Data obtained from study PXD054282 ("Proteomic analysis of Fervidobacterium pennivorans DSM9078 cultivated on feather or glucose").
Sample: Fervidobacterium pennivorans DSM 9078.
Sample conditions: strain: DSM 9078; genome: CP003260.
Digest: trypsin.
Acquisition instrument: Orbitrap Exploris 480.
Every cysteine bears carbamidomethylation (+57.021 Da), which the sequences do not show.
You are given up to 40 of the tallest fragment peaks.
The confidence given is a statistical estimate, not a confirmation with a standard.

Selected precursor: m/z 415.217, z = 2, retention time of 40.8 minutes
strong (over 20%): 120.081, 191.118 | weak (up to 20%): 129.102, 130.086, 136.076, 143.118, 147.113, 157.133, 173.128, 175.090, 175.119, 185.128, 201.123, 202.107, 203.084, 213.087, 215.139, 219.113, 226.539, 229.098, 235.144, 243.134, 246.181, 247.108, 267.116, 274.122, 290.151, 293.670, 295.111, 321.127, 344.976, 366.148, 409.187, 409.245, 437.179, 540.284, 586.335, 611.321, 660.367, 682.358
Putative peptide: FAAMYVK [99%]
Modified residues: none
Intensity explained: 81%
Backbone bonds with an ion: 6 of 6
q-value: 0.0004
Source protein: Thioredoxin reductase (Ferpe_0971, H9UC38)
Position in protein: 318-324
Organism: Fervidobacterium pennivorans
Order not shown by the fragments: none
Ion assignments: imm F at 120.08 | a2 at 191.12 | imm Y at 136.08 | y5 at 611.32 | y1 at 147.11 | y6 at 682.36 | y1-H2O at 129.10 | AMY internal at 366.15 | y2 at 246.18 | b2 at 219.11 | y3 at 409.25 | AAM internal at 274.12 | AM internal at 203.08 | y1-NH3 at 130.09 | y4 at 540.28 | MY internal at 295.11 | AM-CO internal at 175.09 | b3 at 290.15 | MY-CO internal at 267.12